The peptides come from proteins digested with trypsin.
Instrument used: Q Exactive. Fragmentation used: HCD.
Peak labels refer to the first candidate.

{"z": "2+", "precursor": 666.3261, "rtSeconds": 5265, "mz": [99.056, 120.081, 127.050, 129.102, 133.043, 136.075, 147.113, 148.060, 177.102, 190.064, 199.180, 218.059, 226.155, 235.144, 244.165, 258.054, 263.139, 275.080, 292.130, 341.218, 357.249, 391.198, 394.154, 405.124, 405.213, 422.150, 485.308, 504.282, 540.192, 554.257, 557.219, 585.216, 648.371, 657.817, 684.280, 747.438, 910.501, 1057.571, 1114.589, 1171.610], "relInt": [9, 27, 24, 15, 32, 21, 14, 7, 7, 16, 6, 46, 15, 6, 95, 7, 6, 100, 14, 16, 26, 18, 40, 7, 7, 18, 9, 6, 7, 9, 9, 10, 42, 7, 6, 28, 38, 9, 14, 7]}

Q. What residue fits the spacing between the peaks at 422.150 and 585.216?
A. Peak-to-peak difference 163.066; matches tyrosine (Y), residue mass 163.063.

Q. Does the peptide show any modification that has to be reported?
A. Yes, modified as follows: carbamidomethylation on C1.

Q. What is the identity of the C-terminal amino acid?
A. The residue is lysine (K).

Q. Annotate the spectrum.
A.
147.113	y1 +K
244.165	y2 +P
357.249	y3 +L
485.308	y4 +Q
648.371	y5 +Y
747.438	y6 +V
910.501	y7 +Y
1057.571	y8 +F
1114.589	y9 +G
1171.610	y10 +G
218.059	b2 +C(cam)G
275.080	b3 +G
422.150	b4 +F
585.216	b5 +Y
684.280	b6 +V
129.102	y1-H2O
226.155	y2-H2O
133.043	a1
190.064	a2
394.154	a4
557.219	a5
657.817	precursor-NH3^2
235.144	internal-YV-CO
263.139	internal-YV
292.130	internal-YQ
391.198	internal-VYQ
405.213	internal-YQL
504.282	internal-VYQL
554.257	internal-YVYQ
120.081	imm F
136.075	imm Y

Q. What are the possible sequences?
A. C(cam)GGFYVYQLPK (confident)